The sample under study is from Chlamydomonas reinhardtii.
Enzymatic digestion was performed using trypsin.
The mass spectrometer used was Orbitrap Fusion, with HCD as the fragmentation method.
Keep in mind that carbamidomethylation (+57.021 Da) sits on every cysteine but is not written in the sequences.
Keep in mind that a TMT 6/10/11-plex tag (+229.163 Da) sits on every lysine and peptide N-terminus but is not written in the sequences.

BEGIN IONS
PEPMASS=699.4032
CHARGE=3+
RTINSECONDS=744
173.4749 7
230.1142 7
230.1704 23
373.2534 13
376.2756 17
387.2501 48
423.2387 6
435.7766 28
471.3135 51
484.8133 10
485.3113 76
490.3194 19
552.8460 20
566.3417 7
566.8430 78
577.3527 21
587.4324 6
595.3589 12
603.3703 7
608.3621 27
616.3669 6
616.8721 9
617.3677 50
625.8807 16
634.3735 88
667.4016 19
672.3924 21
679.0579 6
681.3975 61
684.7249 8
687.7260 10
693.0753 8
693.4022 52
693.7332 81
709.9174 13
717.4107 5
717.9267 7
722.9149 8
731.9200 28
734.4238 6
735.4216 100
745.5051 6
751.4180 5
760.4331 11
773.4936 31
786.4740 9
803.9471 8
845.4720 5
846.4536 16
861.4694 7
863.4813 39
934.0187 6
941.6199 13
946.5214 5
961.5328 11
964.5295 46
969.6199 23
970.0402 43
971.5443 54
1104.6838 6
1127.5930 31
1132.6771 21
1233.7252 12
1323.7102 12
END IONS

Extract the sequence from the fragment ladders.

In neutral form, the 3+ precursor at m/z 699.4032 has a mass of 2095.188 Da.

y ions in order from the C-terminus, measured from water plus a proton (19.018):
y1 376.2756: +357.2578 = K(+229.16)
y2 490.3194: +114.0438 = N
y3 577.3527: +87.0333 = S
y4 634.3735: +57.0208 = G
y5 735.4216: +101.0481 = T
y6 863.4813: +128.0597 = Q
y7 964.5295: +101.0482 = T
y8 1127.5930: +163.0635 = Y
y10 1323.7102: +196.1172 = possibly P + V
From the final y ion to the full peptide (MH+): 772.48 = possibly K(+229.16) + W, after taking off the terminal +229.16

The b series is read from the N-terminus and starts from a proton (1.007):
b1 587.4324: +586.4251 = K(+229.16) with the terminal +229.16
b? 773.4936: +186.0612 = possibly W, or A + D, or E + G
b? 969.6199: +196.1263 = possibly P + V
b? 1132.6771: +163.0572 = Y
b? 1233.7252: +101.0481 = T

Combined: K[186.0612 Da][196.1263 Da]YTQTGSNK. These steps give only the mass of each gap.

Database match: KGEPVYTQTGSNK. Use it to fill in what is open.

- GE: calculated 186.064, observed 186.0612
- PV: calculated 196.121, observed 196.1263
Total: 2095.188 Da calculated, 2095.188 Da from the precursor.

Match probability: 0.99
Ions assigned: 376.2756 y1+; 490.3194 y2+; 577.3527 y3+; 634.3735 y4+; 735.4216 y5+; 863.4813 y6+; 964.5295 y7+; 1127.5930 y8+; 1323.7102 y10+; 587.4324 b1+; 773.4936 b3+; 387.2501 b3++; 435.7766 b4++; 969.6199 b5+; 485.3113 b5++; 1132.6771 b6+; 566.8430 b6++; 1233.7252 b7+; 617.3677 b7++; 681.3975 b8++; 731.9200 b9++; 760.4331 b10++; 803.9471 b11++; 616.3669 y4-H2O+; 717.4107 y5-H2O+; 845.4720 y6-H2O+; 846.4536 y6-NH3+; 423.2387 y6-H2O++; 946.5214 y7-H2O+; 608.3621 b7-H2O++; 672.3924 b8-H2O++; 722.9149 b9-H2O++; 745.5051 a3+; 941.6199 a5+; 1104.6838 a6+; 693.4022 precursor-H2O+++; 693.7332 precursor-NH3+++; 230.1142 int TQ; 230.1704 cleaved tag